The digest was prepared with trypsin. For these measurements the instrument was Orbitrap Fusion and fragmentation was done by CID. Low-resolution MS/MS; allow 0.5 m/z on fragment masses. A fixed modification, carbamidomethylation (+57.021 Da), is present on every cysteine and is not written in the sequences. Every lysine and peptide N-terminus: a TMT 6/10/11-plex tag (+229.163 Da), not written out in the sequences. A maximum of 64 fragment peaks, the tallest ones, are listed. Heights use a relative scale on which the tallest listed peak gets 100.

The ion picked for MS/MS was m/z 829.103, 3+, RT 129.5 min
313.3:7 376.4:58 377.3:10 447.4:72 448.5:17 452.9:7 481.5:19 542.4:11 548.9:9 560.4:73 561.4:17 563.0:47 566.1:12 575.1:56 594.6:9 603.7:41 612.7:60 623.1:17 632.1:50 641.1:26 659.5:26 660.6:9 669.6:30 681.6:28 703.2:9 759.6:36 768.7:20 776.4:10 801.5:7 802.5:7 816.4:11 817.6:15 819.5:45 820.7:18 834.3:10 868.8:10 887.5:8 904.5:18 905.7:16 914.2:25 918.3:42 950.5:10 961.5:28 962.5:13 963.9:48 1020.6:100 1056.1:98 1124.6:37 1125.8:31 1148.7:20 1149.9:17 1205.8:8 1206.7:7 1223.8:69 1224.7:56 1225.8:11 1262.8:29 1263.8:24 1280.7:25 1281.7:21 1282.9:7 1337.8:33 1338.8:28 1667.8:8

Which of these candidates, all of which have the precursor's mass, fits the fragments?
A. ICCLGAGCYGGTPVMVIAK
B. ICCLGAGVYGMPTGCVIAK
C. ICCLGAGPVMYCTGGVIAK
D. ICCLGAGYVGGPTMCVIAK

D = ICCLGAGYVGGPTMCVIAK. Matching the b and y ions to the spectrum gives 7 for A, 14 for B, 7 for C and 20 for D.

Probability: 99%
Explained peaks: 560.4 = y3 | 447.4 = y2 | 1223.8 = b9 | 612.7 = b9++ | 376.4 = y1 | 575.1 = y8++ | 1224.7 = b9 iso1 | 632.1 = y10++ | 963.9 = b16++ | 563.0 = b8++ | 819.5 = y5 | 603.7 = y9++ | 1124.6 = b8 | 759.6 = b13-H2O++ | 1337.8 = b11 | 1125.8 = b8 iso1 | 669.6 = b11++ | 1262.8 = y10 | 961.5 = b7 | 1338.8 = b11 iso1 | 681.6 = y11++ | 641.1 = b10++ | 659.5 = y4 | 914.2 = b15++ | 1280.7 = b10 | 1263.8 = y10 iso1 | 1281.7 = b10 iso1 | 768.7 = b13++ | 1148.7 = y8 | 481.5 = b7++ | 904.5 = b6 | 1149.9 = y8 iso1 | 623.1 = y10-H2O++ | 448.5 = y2 iso1 | 561.4 = y3 iso1 | 962.5 = b7 iso1 | 542.4 = y3-H2O | 950.5 = y6 | 776.4 = b4 | 377.3 = y1 iso1 | 834.3 = b14++ | 660.6 = y4 iso1 | 594.6 = y9-H2O++ | 1205.8 = y9 | 452.9 = b6++ | 801.5 = y5-H2O | 1206.7 = y9 iso1